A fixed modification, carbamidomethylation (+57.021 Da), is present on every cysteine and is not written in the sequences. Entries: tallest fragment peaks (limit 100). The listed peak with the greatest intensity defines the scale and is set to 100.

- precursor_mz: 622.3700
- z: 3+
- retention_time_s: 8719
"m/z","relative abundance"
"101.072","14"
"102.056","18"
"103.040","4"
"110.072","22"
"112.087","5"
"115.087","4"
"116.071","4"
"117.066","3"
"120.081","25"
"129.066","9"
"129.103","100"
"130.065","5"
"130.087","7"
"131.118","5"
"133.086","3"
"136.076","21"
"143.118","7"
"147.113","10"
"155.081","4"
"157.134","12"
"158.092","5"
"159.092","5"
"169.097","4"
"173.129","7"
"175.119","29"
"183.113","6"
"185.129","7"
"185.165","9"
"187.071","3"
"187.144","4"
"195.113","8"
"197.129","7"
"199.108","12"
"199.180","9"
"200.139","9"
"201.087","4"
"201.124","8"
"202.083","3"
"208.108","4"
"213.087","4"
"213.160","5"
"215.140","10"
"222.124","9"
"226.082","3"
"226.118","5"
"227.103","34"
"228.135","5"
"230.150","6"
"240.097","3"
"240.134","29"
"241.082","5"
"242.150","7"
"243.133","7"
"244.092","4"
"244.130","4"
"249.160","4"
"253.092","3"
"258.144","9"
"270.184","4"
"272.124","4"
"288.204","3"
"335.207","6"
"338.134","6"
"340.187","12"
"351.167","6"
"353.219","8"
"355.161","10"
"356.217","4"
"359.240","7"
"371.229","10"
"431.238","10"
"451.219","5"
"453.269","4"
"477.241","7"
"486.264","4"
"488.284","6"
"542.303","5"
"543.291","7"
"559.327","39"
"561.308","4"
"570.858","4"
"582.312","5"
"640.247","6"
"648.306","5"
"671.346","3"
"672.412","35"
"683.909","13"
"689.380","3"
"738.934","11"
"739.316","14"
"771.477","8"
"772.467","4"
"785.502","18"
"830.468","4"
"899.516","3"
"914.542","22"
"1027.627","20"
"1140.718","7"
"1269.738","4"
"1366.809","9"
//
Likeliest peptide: EKIQPEILELIKQQR, fairly high
PTMs: none
Elemental formula: C83H145N23O25
Calculated monoisotopic mass: 1864.0782 Da
Bonds covered: 12 of 14
Fragment ions: 101.072 Imm-Q, 102.056 a1, 112.087 Imm-R-NH3, 158.092 y1-NH3, 175.119 y1, 230.150 a2, 240.134 b2-H2O, 258.144 b2, 340.187 internal PEI, 353.219 b3-H2O, 355.161 internal QPE, 356.217 internal EIL, 371.229 b3, 431.238 y3, 453.269 internal PEIL, 542.303 y4-NH3, 559.327 y4, 570.858 y9++, 582.312 internal PEILE, 672.412 y5, 683.909 y11++, 738.934 y12-H2O++, 785.502 y6, 914.542 y7, 1027.627 y8, 1140.718 y9, 1269.738 y10, 1366.809 y11

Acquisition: Species of origin: Homo sapiens. Sample details: material: peripheral blood mononuclear cells; treatment: inflammatory stimulation; extract: cytoplasmic protein fraction; method: Q Exactive, shotgun LC-MS/MS. Proteins were cut into peptides with trypsin. Ions fragmented via HCD.